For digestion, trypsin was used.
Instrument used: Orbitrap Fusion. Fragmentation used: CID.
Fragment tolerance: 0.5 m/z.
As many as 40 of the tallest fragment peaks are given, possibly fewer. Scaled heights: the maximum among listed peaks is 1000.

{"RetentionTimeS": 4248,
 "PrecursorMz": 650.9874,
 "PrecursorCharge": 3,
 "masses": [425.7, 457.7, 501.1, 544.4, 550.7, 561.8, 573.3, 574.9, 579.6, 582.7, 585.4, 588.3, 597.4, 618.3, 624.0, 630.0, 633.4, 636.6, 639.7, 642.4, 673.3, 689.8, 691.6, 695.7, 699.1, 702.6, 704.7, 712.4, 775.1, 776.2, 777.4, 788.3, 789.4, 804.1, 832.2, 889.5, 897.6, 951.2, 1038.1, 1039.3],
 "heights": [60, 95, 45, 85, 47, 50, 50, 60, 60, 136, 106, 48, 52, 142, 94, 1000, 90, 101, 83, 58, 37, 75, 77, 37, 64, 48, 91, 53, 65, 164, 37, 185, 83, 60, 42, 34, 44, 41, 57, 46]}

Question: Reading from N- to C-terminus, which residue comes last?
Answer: The residue is arginine (R).

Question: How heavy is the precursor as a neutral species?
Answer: Taking the proton mass 1.00728 off the m/z and then multiplying by 3 gives 1949.940 Da.

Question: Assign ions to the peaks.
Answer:
776.2  y6
457.7  y7++ +H
582.7  y9++ +YS
639.7  y10++ +D
704.7  y11++ +E
544.4  b3 +(+229.16)-QAD
673.3  b4 +E
788.3  b5 +D
951.2  b6 +Y
588.3  b8++ +SH
832.2  b12++
636.6  b9-H2O++
777.4  y6 M+1
789.4  b5 M+1

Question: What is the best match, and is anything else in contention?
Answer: (+229.16)-QADEDYSHDLM(+15.99)LLR (98%)

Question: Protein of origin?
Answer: Kallikrein-1 (KLK1, P06870), residues 112 to 125.

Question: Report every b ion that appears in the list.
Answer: b3, b4, b5, b6, b8 and b12.